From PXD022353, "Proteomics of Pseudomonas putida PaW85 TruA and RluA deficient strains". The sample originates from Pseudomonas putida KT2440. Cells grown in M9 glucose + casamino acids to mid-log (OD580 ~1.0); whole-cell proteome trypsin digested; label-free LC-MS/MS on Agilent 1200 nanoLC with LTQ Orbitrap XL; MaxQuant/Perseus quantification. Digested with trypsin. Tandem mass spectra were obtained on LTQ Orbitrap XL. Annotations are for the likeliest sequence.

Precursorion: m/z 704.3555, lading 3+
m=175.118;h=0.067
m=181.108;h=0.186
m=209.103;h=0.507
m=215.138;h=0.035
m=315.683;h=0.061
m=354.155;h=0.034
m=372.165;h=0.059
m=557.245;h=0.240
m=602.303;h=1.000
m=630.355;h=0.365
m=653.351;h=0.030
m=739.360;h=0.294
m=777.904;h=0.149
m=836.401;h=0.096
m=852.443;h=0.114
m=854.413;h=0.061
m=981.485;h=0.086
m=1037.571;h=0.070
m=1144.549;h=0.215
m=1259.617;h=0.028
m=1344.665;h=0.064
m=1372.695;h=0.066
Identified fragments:
m/z 175.118: y1
m/z 181.108: a2
m/z 209.103: b2
m/z 354.155: b3-H2O
m/z 372.165: b3
m/z 557.245: b5
m/z 602.303: y5
m/z 739.360: y6
m/z 777.904: y13++
m/z 836.401: b8-H2O
m/z 852.443: y7
m/z 854.413: b8
m/z 981.485: y8
m/z 1144.549: y9
m/z 1344.665: y11
m/z 1372.695: b12
Likeliest peptide: HAYNAPLSIYELHPGSWR (high)
Mods: none
Molecular formula: C98H139N27O26
Theoretical neutral mass: 2110.0385 Da
Precursor error: +2.9 ppm
Matched intensity: 85%
Source protein: 1,4-alpha-glucan branching enzyme GlgB (glgB, Q88FN1)
Species: Pseudomonas putida
Stretches of unproven order: H1-A2, N4-A5, P6-L7, P14-W17